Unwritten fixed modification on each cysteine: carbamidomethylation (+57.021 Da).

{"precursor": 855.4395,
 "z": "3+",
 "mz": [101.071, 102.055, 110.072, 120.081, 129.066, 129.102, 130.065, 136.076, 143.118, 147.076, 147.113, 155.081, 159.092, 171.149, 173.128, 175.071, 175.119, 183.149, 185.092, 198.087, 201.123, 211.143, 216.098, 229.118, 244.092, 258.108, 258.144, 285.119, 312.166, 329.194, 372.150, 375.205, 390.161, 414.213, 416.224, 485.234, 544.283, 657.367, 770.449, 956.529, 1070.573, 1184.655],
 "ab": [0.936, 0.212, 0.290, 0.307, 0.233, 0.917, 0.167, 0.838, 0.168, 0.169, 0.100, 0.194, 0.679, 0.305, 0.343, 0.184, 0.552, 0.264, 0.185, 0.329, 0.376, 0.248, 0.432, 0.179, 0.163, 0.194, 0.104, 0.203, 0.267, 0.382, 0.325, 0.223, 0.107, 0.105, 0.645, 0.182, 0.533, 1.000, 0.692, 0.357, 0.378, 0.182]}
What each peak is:
| m/z | ion |
|---|---|
| 101.07 | Imm-Q |
| 136.08 | Imm-Y |
| 147.08 | a(2) |
| 155.08 | int PG |
| 159.09 | Imm-W |
| 173.13 | int SL-CO |
| 175.07 | b(2) |
| 175.12 | y(1) |
| 185.09 | int SP |
| 198.09 | int SQ-H2O |
| 201.12 | int SL |
| 216.10 | int SQ |
| 258.14 | int VAS |
| 285.12 | b(3)-H2O |
| 312.17 | y(3)-NH3 |
| 329.19 | y(3) |
| 372.15 | b(4)-H2O |
| 390.16 | b(4) |
| 414.21 | int LNW |
| 416.22 | y(4) |
| 485.23 | b(5)-H2O |
| 544.28 | y(5) |
| 657.37 | y(6) |
| 770.45 | y(7) |
| 956.53 | y(8) |
| 1070.57 | y(9) |
Leading candidate: SSQSLVASDKNTYLNWLLQSPGR
Certainty: probable, 90%
Could also be: none found
Modifications: none; Elemental formula: C112H178N32O37; Monoisotopic mass: 2563.3031 Da; Matched intensity: 72%; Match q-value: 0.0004; Protein: Ig-like domain-containing protein (ENSRNOG00000068499, A0A8I6AAM9); Organism: Rattus norvegicus; Measured neutral mass: 2563.297 Da; Residues the ladder does not order: Q3-S4, L5-L14, P21-G22

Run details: The biological source of the sample is Rattus norvegicus. The sample: method: nanoLC-MS/MS, data-dependent acquisition, label-free. Protease used: trypsin.